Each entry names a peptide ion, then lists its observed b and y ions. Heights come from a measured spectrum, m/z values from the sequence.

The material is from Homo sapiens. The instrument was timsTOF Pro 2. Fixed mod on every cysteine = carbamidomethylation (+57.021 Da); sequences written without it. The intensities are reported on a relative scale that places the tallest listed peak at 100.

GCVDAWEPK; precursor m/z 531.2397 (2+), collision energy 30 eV
218.059/10 [b2]
244.166/38 [y2]
317.128/25 [b3]
373.208/17 [y3]
503.192/24 [b5]
559.287/21 [y4]
630.325/32 [y5]
745.352/100 [y6]
818.314/36 [b7]
844.420/87 [y7]
915.367/11 [b8]

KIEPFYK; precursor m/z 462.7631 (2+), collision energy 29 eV
242.186/53 [b2]
310.176/71 [y2]
371.229/34 [b3]
457.245/63 [y3]
554.297/100 [y4]
615.350/87 [b5]
683.340/82 [y5]
778.413/52 [b6]
796.424/42 [y6]

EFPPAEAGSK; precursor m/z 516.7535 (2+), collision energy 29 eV
277.118/32 [b2]
291.166/64 [y3]
362.203/43 [y4]
491.246/18 [y5]
562.283/17 [y6]
659.336/100 [y7]
756.389/38 [y8]

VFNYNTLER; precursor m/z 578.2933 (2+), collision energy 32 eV
247.144/42 [b2]
304.162/47 [y2]
361.187/34 [b3]
417.246/45 [y3]
518.293/69 [y4]
524.250/29 [b4]
632.336/94 [y5]
739.341/23 [b6]
795.400/73 [y6]
909.442/100 [y7]
981.468/7 [b8]
1056.511/16 [y8]

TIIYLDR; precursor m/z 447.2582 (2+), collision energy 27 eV
215.139/8 [b2]
290.146/11 [y2]
328.223/3 [b3]
403.230/23 [y3]
566.293/93 [y4]
679.377/100 [y5]
792.461/7 [y6]

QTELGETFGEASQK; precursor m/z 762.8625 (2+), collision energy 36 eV
230.114/84 [b2]
359.156/95 [b3]
362.203/16 [y3]
433.241/42 [y4]
472.240/100 [b4]
529.262/40 [b5]
562.283/48 [y5]
619.305/98 [y6]
658.304/61 [b6]
759.352/76 [b7]
766.373/87 [y7]
867.421/53 [y8]
996.463/37 [y9]
1053.485/94 [y10]
1166.569/39 [y11]
1295.611/16 [y12]

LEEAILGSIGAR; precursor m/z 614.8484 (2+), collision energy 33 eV
243.134/15 [b2]
303.178/4 [y3]
372.177/63 [b3]
416.262/9 [y4]
443.214/21 [b4]
503.294/25 [y5]
556.298/5 [b5]
560.315/52 [y6]
669.382/18 [b6]
673.399/100 [y7]
786.483/41 [y8]
857.520/25 [y9]
983.541/14 [b10]
986.563/18 [y10]

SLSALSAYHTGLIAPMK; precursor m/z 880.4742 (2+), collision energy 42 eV
278.153/42 [y2]
288.155/55 [b3]
359.193/89 [b4]
375.206/98 [y3]
446.243/52 [y4]
472.277/100 [b5]
630.346/38 [b7]
672.411/15 [y6]
729.433/39 [y7]
830.480/32 [y8]
967.539/56 [y9]
1201.621/17 [b12]

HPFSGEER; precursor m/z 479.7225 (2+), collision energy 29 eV
304.162/87 [y2]
469.219/43 [b4]
577.258/100 [y5]
724.326/44 [y6]
821.379/63 [y7]

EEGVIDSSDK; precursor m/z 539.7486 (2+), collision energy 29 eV
259.092/6 [b2]
262.140/11 [y2]
316.114/11 [b3]
349.172/10 [y3]
415.182/5 [b4]
436.204/25 [y4]
528.266/5 [b5]
551.231/58 [y5]
664.315/100 [y6]
763.383/3 [y7]
820.405/18 [y8]
949.447/3 [y9]

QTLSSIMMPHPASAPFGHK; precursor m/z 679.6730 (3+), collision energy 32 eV
230.114/61 [b2]
341.193/40 [y3]
343.198/17 [b3]
430.230/28 [b4]
456.240/22 [y9²⁺]
488.262/7 [y4]
524.770/37 [y10²⁺]
573.296/33 [y11²⁺]
585.314/26 [y5]
630.346/8 [b6]
638.816/21 [y12²⁺]
656.352/40 [y6]
704.337/48 [y13²⁺]
743.383/33 [y7]
760.879/43 [y14²⁺]
761.386/40 [b7]
804.395/74 [y15²⁺]
814.421/23 [y8]
847.911/100 [y16²⁺]
848.913/53 [b16²⁺]
877.424/30 [b17²⁺]
904.453/42 [y17²⁺]
911.473/29 [y9]
954.977/16 [y18²⁺]
1048.532/8 [y10]
1145.585/7 [y11]
1223.591/20 [b11]

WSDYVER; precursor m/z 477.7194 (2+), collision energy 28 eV
274.119/20 [b2]
304.162/25 [y2]
389.146/15 [b3]
403.230/28 [y3]
566.293/61 [y4]
681.320/100 [y5]
768.352/100 [y6]

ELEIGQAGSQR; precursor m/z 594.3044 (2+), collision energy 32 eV
243.134/12 [b2]
303.178/13 [y2]
372.177/47 [b3]
390.210/6 [y3]
447.231/30 [y4]
485.261/13 [b4]
518.268/25 [y5]
542.282/4 [b5]
646.327/38 [y6]
670.341/3 [b6]
703.348/100 [y7]
741.378/7 [b7]
816.432/17 [y8]
945.475/23 [y9]